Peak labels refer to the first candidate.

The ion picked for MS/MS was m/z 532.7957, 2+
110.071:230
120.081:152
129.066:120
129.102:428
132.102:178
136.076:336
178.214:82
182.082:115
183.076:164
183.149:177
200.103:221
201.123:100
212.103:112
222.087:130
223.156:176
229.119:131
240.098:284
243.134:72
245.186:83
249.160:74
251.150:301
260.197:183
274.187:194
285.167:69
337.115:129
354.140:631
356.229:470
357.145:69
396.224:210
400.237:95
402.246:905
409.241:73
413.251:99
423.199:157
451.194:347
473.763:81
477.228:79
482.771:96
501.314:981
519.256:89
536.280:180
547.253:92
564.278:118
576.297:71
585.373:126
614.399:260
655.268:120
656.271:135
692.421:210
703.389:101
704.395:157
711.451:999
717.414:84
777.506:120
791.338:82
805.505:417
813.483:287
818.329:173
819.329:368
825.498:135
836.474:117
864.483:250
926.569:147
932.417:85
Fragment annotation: 274.187: y2 +RV, 402.246: y3 +Q, 501.314: y4 +V, 614.399: y5 +L, 711.451: y6 +P, 356.229: y6++, 825.498: y7 +N, 413.251: y7++, 240.098: b2 +[-17.0265]-QQ, 354.140: b3 +N, 451.194: b4 +P, 564.278: b5 +L, 222.087: b2-H2O, 337.115: b3-NH3, 547.253: b5-NH3, 212.103: a2, 423.199: a4, 536.280: a5, 285.167: int QR
Assignment: [-17.0265]-QQNPLVQRV [confident, 99%]
Modifications: cyclisation to pyroglutamate on the N-terminus
Molecular formula: C46H77N15O14
Theoretical neutral mass: 1063.5774 Da
Error: -0.6 ppm
Bonds covered: 6 of 8
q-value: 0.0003
Taxon: Homo sapiens
Measured neutral mass: 1063.577 Da

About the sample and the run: The biological material was derived from Homo sapiens. Sample conditions: extract: HLA-I bound peptides (immunoprecipitation). Which protease was used? None; the peptides were measured undigested. Recorded with HCD fragmentation (instrument: Orbitrap Fusion Lumos).